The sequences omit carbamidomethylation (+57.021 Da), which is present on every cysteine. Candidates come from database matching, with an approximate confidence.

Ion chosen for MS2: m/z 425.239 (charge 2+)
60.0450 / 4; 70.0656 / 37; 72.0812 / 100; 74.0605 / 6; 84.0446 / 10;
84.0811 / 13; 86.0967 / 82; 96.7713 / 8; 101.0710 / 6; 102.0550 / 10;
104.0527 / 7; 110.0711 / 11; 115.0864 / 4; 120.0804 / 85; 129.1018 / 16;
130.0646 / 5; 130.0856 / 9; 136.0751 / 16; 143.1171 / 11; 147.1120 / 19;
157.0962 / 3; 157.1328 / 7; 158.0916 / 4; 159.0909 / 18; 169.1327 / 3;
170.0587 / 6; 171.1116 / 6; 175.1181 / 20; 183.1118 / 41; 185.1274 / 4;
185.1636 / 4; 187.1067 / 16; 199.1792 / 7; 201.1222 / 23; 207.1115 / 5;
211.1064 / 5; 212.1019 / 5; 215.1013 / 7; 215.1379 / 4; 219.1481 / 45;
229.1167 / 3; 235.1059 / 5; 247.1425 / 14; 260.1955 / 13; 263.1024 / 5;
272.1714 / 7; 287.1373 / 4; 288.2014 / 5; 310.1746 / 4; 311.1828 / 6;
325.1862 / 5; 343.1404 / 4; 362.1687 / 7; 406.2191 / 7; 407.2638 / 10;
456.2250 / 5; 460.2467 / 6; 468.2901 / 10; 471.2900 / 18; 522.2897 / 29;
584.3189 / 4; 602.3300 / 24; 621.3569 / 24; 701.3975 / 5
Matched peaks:
mz,ion
147.1120,y1+ +K
260.1955,y2+ +L
407.2638,y3+ +F
522.2897,y4+ +D
621.3569,y5+ +V
311.1828,y5++
229.1167,b2+ +EV
129.1018,y1-H2O+
130.0856,y1-NH3+
211.1064,b2-H2O+
310.1746,b3-H2O+
102.0550,a1+
201.1222,a2+
187.1067,internal VD-CO
215.1013,internal VD
235.1059,internal DF-CO
263.1024,internal DF
362.1687,internal VDF
72.0812,Imm-V
84.0446,Imm-E-H2O
84.0811,Imm-K-NH3
86.0967,Imm-L/I
120.0804,Imm-F
Matches:
1. EVVDFLK [0.98]
Modifications: none
Share of listed intensity explained: 55%
Bonds covered: 5 of 6
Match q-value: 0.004
Precursor neutral mass: 848.463 Da
Specificity: one end was not made by the enzyme
Residues whose order the peaks leave open: E1-V2

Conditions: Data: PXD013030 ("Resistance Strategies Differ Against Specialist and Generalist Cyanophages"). Peptides were produced with trypsin as the protease. Fragment spectra were generated by HCD and measured on Q Exactive.